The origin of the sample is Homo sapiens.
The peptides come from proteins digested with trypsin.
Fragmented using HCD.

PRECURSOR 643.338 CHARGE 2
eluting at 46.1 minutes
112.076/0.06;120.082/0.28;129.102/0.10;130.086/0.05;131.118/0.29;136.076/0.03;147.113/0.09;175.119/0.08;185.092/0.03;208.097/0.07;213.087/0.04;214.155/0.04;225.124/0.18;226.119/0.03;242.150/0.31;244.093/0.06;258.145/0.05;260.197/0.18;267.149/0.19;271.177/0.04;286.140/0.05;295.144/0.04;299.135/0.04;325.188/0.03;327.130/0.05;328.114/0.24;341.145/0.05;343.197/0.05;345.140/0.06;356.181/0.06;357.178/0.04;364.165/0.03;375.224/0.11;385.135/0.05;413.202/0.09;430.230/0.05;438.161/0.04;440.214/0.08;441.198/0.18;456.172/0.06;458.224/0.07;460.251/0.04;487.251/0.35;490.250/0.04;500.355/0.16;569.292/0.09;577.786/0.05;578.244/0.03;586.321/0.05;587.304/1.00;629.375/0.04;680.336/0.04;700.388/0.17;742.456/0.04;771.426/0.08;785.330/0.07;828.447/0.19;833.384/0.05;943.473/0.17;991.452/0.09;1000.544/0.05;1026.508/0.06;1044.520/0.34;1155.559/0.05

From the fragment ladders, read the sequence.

Given a precursor m/z of 643.338 and a charge of 2+, the neutral mass equals 1284.661 Da.

Reading from the C-terminal end, the y series starts at water plus a proton (19.018):
y1 147.113: +128.095 = K
y2 260.197: +113.084 = L/I
y3 375.224: +115.027 = D
y4 490.250: +115.026 = D
y5 587.304: +97.054 = P
y6 700.388: +113.084 = L/I
y7 771.426: +71.038 = A
y8 828.447: +57.021 = G
y9 943.473: +115.026 = a mass that would fit D
y10 1044.520: +101.047 = T
Spacing between the final y ion and MH+: 241.15 = maybe L/I + Q; order not shown

The b ladder begins at 1.007 (a proton) and is read from the N-terminus:
b2 242.150: +241.143 = maybe L/I + Q; order not shown
b3 343.197: +101.047 = T
b4 458.224: +115.027 = a mass that would fit D

Combined: [gap 241.143]T[gap 115.027]GALPDDLK. These steps give only the mass of each gap. L stands for leucine or isoleucine, which have the same mass.

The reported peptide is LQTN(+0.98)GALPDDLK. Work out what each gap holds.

LQ accounts for the 241.143 gap (calc. 241.143).
N(+0.98) accounts for the 115.027 gap (calc. 115.027).
Its calculated mass is 1284.656 Da, and the precursor gives 1284.661.

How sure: 99%
Identified fragments: {"587.304": "y5", "1044.520": "y10", "242.150": "b2", "328.114": "PDD internal", "828.447": "y8", "441.198": "b4-NH3", "260.197": "y2", "225.124": "b2-NH3", "943.473": "y9", "700.388": "y6", "375.224": "y3", "129.102": "y1-H2O", "569.292": "y5-H2O", "147.113": "y1", "440.214": "b4-H2O", "771.426": "y7", "458.224": "b4", "345.140": "QTN(+0.98) internal", "1026.508": "y10-H2O", "244.093": "N(+0.98)GA internal", "327.130": "QTN(+0.98)-H2O internal", "343.197": "b3", "430.230": "a4", "1155.559": "y11-NH3", "577.786": "y11-H2O^2+", "130.086": "y1-NH3", "213.087": "PD internal", "214.155": "a2", "357.178": "N(+0.98)GAL internal", "490.250": "y4", "185.092": "PD-CO internal", "325.188": "b3-H2O"}